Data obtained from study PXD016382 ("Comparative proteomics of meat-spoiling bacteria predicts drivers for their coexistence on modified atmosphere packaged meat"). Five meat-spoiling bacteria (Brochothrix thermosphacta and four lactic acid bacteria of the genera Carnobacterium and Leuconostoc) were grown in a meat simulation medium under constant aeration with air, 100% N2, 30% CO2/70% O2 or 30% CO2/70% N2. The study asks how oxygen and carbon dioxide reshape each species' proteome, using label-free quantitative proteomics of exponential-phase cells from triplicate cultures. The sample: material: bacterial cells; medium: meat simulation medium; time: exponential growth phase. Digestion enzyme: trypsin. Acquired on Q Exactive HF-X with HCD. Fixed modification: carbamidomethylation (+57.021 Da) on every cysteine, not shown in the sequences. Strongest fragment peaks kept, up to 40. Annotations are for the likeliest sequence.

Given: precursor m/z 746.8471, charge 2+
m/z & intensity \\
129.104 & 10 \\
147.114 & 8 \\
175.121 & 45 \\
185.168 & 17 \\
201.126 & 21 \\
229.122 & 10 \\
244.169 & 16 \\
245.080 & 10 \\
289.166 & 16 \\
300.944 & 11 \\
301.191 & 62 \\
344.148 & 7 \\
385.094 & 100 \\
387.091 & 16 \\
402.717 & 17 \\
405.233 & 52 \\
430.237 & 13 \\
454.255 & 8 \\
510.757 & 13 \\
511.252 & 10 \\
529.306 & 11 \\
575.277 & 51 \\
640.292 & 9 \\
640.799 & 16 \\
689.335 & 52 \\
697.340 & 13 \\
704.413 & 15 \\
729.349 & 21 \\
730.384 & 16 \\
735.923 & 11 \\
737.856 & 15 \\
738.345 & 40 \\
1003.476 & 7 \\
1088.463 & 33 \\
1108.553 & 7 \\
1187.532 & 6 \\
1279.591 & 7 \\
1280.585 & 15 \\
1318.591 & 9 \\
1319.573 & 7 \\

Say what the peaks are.
ion	m/z
y1	175.121
a2	201.126
b2	229.122
b3	344.148
y6++	402.717
y3	405.233
y8++	510.757
y9++	575.277
y11++	689.335
y8-NH3	1003.476
b9	1088.463
b10	1187.532

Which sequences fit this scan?
DLDESERQDVMR
Reliability: confident, 99%

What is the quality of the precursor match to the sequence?
A theoretical m/z of 746.8385 puts the error at +11.6 ppm.

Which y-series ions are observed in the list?
y1, y3, y6, y8, y9 and y11.